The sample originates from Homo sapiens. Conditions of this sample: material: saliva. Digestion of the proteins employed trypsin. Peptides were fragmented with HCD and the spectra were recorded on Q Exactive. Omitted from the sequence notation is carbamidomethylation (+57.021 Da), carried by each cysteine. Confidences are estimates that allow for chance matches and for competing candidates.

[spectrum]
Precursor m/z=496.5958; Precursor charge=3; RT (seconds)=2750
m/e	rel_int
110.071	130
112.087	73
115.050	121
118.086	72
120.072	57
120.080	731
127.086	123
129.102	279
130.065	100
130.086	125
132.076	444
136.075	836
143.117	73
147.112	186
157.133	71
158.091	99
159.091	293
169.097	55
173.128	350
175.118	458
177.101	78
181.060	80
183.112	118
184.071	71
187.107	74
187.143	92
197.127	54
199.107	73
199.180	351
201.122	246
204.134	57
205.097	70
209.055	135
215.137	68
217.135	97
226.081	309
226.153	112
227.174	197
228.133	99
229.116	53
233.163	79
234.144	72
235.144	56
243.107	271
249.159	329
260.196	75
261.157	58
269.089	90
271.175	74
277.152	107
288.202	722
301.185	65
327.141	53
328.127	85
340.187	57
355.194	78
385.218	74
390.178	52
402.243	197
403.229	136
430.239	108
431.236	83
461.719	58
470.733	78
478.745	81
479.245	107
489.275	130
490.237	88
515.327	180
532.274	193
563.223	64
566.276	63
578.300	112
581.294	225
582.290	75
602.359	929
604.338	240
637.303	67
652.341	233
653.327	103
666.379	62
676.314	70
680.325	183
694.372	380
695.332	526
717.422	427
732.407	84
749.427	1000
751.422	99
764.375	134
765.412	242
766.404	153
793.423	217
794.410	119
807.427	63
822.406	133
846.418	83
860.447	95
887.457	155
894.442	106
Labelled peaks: 175.118 [y1 +R] | 288.202 [y2 +L] | 403.229 [y3 +D] | 532.274 [y4 +E] | 695.332 [y5 +Y] | 794.410 [y6 +V] | 226.153 [b2 +KP] | 355.194 [b3 +E] | 581.294 [b5 +PE] | 694.372 [b6 +L] | 158.091 [y1-NH3] | 271.175 [y2-NH3] | 385.218 [y3-H2O] | 169.097 [b3-H2O²⁺] | 666.379 [a6] | 340.187 [int. PEL] | 566.276 [int. PEPEL] | 112.087 [immonium R-NH3] | 136.075 [immonium Y]
Candidates, best first:
1. KPEPELVYEDLR (99%)
Modified residues: none | Monoisotopic mass: 1486.7668 Da | Mass error: -0.8 ppm | Share of listed intensity explained: 25% | Bonds covered: 9 of 11 | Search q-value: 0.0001 | Taxon: Homo sapiens | Neutral mass: 1486.766 Da | Specificity: one end was not made by the enzyme